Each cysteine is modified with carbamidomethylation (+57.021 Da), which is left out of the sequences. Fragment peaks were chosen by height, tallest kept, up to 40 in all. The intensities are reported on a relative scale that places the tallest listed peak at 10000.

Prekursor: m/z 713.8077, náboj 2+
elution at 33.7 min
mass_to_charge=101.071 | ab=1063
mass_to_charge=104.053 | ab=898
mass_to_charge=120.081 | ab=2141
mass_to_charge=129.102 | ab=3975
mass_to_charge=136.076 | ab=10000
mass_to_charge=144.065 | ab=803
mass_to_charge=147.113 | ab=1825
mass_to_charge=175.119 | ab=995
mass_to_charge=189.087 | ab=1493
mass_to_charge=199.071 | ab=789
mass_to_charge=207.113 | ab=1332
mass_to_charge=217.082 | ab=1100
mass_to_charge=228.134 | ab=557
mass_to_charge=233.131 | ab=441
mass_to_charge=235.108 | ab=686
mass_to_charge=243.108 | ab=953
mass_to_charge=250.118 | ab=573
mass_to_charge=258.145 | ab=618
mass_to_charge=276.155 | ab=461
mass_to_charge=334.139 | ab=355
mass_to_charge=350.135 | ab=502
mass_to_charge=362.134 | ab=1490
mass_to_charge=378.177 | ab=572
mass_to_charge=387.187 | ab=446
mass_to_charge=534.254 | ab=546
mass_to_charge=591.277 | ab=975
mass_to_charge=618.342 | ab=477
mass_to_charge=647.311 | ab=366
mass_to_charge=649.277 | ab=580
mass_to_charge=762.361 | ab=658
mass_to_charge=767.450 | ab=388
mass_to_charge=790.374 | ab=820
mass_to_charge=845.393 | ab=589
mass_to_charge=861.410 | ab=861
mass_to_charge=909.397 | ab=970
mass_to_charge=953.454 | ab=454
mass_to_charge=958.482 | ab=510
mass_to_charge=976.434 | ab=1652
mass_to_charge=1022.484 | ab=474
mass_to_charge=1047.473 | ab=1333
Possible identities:
  DTYANAAEWEEK, high, 99%
Modifications: none
Elemental formula: C62H87N15O24
Calculated monoisotopic mass: 1425.6048 Da
Error: -2.8 ppm
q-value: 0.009
Precursor neutral mass: 1425.601 Da
Order taken from the database: D1-T2, N5-E8, W9-E10
Labelled peaks:
mass_to_charge=101.071 | ab=1063 | ann=?
mass_to_charge=104.053 | ab=898 | ann=?
mass_to_charge=120.081 | ab=2141 | ann=?
mass_to_charge=129.102 | ab=3975 | ann=y1-H2O
mass_to_charge=136.076 | ab=10000 | ann=Y immonium
mass_to_charge=144.065 | ab=803 | ann=?
mass_to_charge=147.113 | ab=1825 | ann=y1
mass_to_charge=175.119 | ab=995 | ann=?
mass_to_charge=189.087 | ab=1493 | ann=a2
mass_to_charge=199.071 | ab=789 | ann=b2-H2O
mass_to_charge=207.113 | ab=1332 | ann=internal YA-CO
mass_to_charge=217.082 | ab=1100 | ann=b2
mass_to_charge=228.134 | ab=557 | ann=?
mass_to_charge=233.131 | ab=441 | ann=?
mass_to_charge=235.108 | ab=686 | ann=internal YA
mass_to_charge=243.108 | ab=953 | ann=?
mass_to_charge=250.118 | ab=573 | ann=?
mass_to_charge=258.145 | ab=618 | ann=y2-H2O
mass_to_charge=276.155 | ab=461 | ann=y2
mass_to_charge=334.139 | ab=355 | ann=?
mass_to_charge=350.135 | ab=502 | ann=?
mass_to_charge=362.134 | ab=1490 | ann=b3-H2O
mass_to_charge=378.177 | ab=572 | ann=?
mass_to_charge=387.187 | ab=446 | ann=y3-H2O
mass_to_charge=534.254 | ab=546 | ann=?
mass_to_charge=591.277 | ab=975 | ann=y4
mass_to_charge=618.342 | ab=477 | ann=?
mass_to_charge=647.311 | ab=366 | ann=?
mass_to_charge=649.277 | ab=580 | ann=?
mass_to_charge=762.361 | ab=658 | ann=?
mass_to_charge=767.450 | ab=388 | ann=?
mass_to_charge=790.374 | ab=820 | ann=?
mass_to_charge=845.393 | ab=589 | ann=?
mass_to_charge=861.410 | ab=861 | ann=?
mass_to_charge=909.397 | ab=970 | ann=?
mass_to_charge=953.454 | ab=454 | ann=?
mass_to_charge=958.482 | ab=510 | ann=?
mass_to_charge=976.434 | ab=1652 | ann=y8
mass_to_charge=1022.484 | ab=474 | ann=?
mass_to_charge=1047.473 | ab=1333 | ann=y9

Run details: Proteolytic enzyme: trypsin. Source instrument: Q Exactive HF.